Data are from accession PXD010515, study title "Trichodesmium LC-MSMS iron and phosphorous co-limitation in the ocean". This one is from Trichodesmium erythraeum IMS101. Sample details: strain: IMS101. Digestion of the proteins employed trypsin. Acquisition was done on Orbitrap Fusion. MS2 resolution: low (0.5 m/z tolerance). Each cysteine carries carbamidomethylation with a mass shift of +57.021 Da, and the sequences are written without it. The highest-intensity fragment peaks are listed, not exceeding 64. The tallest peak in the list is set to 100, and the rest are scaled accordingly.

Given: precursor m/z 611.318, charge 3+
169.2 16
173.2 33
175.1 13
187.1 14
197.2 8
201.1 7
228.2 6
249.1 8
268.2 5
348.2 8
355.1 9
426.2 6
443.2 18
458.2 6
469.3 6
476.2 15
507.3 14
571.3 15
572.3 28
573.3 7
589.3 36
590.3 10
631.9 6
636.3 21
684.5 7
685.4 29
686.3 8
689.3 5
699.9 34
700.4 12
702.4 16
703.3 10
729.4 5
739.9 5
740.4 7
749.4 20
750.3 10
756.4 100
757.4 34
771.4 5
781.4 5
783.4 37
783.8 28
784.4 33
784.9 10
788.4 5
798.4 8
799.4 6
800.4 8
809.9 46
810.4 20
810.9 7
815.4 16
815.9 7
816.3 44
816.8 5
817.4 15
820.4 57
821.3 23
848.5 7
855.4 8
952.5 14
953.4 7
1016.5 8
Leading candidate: M(ox)TVQLINPVAIEQGM(ox)R (confident, 99%)
PTMs: oxidation on M1 and oxidation on M15; Chemical formula: C77H134N22O25S2; Intensity explained: 49%; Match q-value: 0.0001; Taxon: Trichodesmium erythraeum
What each peak is: 756.4 (b14++); 820.4 (y7); 816.3 (b7); 589.3 (b5); 685.4 (b6-NH3); 572.3 (b5-NH3); 821.3 (y7 iso1); 636.3 (y5); 749.4 (y6); 702.4 (b6); 571.3 (b5-H2O); 476.2 (b4); 507.3 (y4); 175.1 (y1); 590.3 (b5 iso1); 750.3 (y6 iso1); 249.1 (b2); 686.3 (b6-NH3 iso1); 1016.5 (y9); 798.4 (b7-H2O); 348.2 (b3); 684.5 (b6-H2O); 573.3 (b5-NH3 iso1); 458.2 (b4-H2O); 788.4 (a7)